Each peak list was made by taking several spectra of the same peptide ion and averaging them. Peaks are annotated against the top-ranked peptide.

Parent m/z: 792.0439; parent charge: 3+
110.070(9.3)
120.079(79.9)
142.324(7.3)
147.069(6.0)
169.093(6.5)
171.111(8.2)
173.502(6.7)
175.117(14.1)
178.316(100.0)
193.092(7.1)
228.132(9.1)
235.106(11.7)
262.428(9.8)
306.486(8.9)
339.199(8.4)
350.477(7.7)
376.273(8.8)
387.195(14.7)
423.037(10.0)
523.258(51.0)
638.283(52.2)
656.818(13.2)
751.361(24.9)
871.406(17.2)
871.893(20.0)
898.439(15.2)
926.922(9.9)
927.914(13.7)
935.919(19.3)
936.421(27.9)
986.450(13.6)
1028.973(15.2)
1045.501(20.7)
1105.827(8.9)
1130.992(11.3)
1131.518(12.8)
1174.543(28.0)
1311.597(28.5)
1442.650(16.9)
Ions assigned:
ion	m/z
y1	175.117
y4	523.258
y5	638.283
y6	751.361
y7	898.439
y8	1045.501
y9	1174.543
y10	1311.597
y11	1442.650
y14++	871.406
y15++	935.919
y17++	1028.973
b2	171.111
y15-H2O++	926.922
b4-H2O	387.195
int(FS)	235.106
imm H	110.070
imm F	120.079
y14++ M+1	871.893
y15++ M+1	936.421
Assignment: LGFSVEGELMHEFFIN(deam)GQYR - 0.99
Order not fixed by the main ion series: L1-G2, S4-V5, G7-L9, G17-Y19

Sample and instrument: Organism: Escherichia coli. Fragmentation type: HCD.